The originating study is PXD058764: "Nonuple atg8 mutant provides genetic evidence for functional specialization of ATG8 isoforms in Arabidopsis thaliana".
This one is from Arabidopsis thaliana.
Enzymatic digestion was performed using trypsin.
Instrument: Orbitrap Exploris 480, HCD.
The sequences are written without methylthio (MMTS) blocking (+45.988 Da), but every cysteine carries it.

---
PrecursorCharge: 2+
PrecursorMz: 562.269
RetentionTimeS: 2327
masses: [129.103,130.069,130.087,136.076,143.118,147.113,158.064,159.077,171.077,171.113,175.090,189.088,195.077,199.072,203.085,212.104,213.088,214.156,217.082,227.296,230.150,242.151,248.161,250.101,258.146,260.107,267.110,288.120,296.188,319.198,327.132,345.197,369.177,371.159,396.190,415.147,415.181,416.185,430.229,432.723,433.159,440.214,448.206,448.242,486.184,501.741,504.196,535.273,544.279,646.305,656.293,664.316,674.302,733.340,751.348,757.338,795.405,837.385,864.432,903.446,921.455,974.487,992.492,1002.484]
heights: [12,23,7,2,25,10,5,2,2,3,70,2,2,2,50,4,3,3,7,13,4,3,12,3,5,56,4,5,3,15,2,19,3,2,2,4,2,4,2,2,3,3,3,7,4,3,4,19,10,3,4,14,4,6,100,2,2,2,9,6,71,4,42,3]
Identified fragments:
147.11	y(1)+
248.16	y(2)+
319.20	y(3)+
448.24	y(4)+
535.27	y(5)+
664.32	y(6)+
751.35	y(7)+
864.43	y(8)+
432.72	y(8)++
921.46	y(9)+
992.49	y(10)+
203.09	b(2)+
260.11	b(3)+
129.10	y(1)-H2O+
130.09	y(1)-NH3+
230.15	y(2)-H2O+
430.23	y(4)-H2O+
646.31	y(6)-H2O+
733.34	y(7)-H2O+
903.45	y(9)-H2O+
974.49	y(10)-H2O+
175.09	a(2)+
143.12	GI-CO internal
171.11	GI internal
189.09	SE-CO internal
199.07	SE-H2O internal
217.08	SE internal
242.15	AGI internal
258.15	GIS internal
288.12	SEA internal
433.16	SESE internal
Suggested sequence: MAGISESEATK, probability 99%
Monoisotopic mass: 1122.5227 Da
Matched intensity: 79%
Cleavages seen: 10 of 10
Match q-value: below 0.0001
Precursor neutral mass: 1122.523 Da